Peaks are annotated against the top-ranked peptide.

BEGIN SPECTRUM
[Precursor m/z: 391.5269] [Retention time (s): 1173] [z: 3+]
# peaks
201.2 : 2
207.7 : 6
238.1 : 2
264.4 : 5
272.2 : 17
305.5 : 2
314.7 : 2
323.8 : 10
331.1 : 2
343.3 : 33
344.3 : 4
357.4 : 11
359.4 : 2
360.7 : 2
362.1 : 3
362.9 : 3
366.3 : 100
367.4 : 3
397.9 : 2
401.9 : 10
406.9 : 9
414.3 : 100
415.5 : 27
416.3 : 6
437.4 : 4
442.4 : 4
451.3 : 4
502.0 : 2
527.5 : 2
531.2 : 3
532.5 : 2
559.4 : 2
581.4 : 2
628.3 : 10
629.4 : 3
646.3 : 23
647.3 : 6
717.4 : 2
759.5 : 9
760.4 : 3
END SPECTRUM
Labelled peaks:
ion	m/z
y2	272.2
y3	343.3
y4	414.3
y4++	207.7
y5	527.5
y5++	264.4
b5	531.2
b6	646.3
b6++	323.8
b7	759.5
b9++	451.3
b6-H2O	628.3
b6-H2O++	314.7
b8-H2O++	406.9
b9-H2O++	442.4
b6-H2O 13C	629.4
b6 13C	647.3
b7 13C	760.4
Candidates:
1. SGRDDDIAAPR: 99%
Molecular formula: C46H77N17O19; Precursor error: +0.6 ppm; Residues whose order the peaks leave open: S1-D5, P10-R11

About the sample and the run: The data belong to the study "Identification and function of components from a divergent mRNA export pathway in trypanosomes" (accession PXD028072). Organism: Trypanosoma cruzi Dm28c. Recorded for this sample: strain: Dm28c; treatment: pull-down bait TceIF4AIII. Protein digestion was performed with trypsin. Instrument for these spectra: LTQ Orbitrap XL ETD. Low-resolution MS/MS; allow 0.5 m/z on fragment masses.